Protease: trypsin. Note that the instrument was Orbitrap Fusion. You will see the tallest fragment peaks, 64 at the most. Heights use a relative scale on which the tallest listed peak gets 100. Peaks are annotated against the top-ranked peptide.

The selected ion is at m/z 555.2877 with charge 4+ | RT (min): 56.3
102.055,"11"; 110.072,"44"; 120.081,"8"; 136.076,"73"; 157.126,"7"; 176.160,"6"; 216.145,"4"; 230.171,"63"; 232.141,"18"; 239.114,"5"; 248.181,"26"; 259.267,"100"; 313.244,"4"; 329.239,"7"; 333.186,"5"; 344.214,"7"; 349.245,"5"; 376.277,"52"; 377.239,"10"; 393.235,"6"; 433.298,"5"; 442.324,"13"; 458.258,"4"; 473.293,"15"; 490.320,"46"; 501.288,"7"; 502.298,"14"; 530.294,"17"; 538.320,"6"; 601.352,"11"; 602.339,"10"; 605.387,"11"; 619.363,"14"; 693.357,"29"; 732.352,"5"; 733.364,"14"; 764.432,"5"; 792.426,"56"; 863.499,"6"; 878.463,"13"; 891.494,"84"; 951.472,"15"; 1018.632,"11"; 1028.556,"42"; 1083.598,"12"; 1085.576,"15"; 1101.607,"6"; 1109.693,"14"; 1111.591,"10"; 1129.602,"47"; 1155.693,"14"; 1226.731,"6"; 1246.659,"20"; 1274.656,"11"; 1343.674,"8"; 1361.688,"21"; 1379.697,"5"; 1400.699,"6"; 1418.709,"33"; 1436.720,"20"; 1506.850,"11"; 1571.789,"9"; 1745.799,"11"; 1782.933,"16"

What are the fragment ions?
376.277 is y1 +K(+229.16) | 490.320 is y2 +N | 619.363 is y3 +E | 344.214 is b1 +(+229.16)-N | 530.294 is b2 +W | 693.357 is b3 +Y | 792.426 is b4 +V | 891.494 is b5 +V | 1028.556 is b6 +H | 1129.602 is b7 +T | 1379.697 is b9 +YS | 1436.720 is b10 +G | 473.293 is y2-NH3 | 601.352 is y3-H2O | 602.339 is y3-NH3 | 1111.591 is b7-H2O | 1274.656 is b8-H2O | 1361.688 is b9-H2O | 1418.709 is b10-H2O | 502.298 is a2 | 764.432 is a4 | 863.499 is a5 | 1101.607 is a7 | 239.114 is int(HT) | 102.055 is imm E | 110.072 is imm H | 136.076 is imm Y | 230.171 is intact tag

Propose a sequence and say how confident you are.
(+229.16)-NWYVVHTYSGYENK(+229.16) (prob. 0.99)

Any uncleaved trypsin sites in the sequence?
The peptide contains none.

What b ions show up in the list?
b1, b2, b3, b4, b5, b6, b7, b9 and b10.